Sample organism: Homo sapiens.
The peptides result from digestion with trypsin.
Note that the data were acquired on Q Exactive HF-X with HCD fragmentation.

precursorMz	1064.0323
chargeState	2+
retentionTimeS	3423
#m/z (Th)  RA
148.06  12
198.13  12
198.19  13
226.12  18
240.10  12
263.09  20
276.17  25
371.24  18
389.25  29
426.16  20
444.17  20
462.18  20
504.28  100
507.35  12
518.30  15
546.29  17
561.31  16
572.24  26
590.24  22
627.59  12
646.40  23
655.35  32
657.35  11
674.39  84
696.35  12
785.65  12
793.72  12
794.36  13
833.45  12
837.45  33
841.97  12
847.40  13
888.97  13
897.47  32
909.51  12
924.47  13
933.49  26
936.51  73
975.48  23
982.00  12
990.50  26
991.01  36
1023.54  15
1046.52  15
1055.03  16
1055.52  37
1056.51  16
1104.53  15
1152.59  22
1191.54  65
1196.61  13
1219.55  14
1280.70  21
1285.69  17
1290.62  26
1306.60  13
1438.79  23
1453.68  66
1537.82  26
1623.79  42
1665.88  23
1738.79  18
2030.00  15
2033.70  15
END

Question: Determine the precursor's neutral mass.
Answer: 2126.050 Da, obtained as 2 × (m/z − 1.00728).

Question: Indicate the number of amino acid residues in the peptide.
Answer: Residue count: 19.

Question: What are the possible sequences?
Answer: KFLDGIYVSEKGTVQQADE
Assignment confidence: secure
Alternatives: n/a

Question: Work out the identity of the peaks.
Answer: 148.06 (y1), 263.09 (y2), 462.18 (y4), 590.24 (y5), 975.48 (y9), 1104.53 (y10), 1191.54 (y11), 1290.62 (y12), 1453.68 (y13), 1623.79 (y15), 1738.79 (y16), 276.17 (b2), 389.25 (b3), 504.28 (b4), 561.31 (b5), 674.39 (b6), 837.45 (b7), 936.51 (b8), 1023.54 (b9), 1152.59 (b10), 1280.70 (b11), 1537.82 (b14), 1665.88 (b15), 833.45 (b15++), 897.47 (b16++), 990.50 (b18++), 444.17 (y4-H2O), 572.24 (y5-H2O), 371.24 (b3-H2O), 657.35 (b6-NH3), 888.97 (b16-NH3++), 924.47 (b17-NH3++), 982.00 (b18-NH3++), 646.40 (a6), 1055.03 (precursor-H2O++), 1055.52 (precursor-NH3++), 991.01 (b18++ iso1)

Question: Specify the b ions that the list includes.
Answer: b2, b3, b4, b5, b6, b7, b8, b9, b10, b11, b14, b15, b16 and b18.

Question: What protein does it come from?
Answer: Large ribosomal subunit protein uL6 (RPL9, P32969), residues 174 to 192.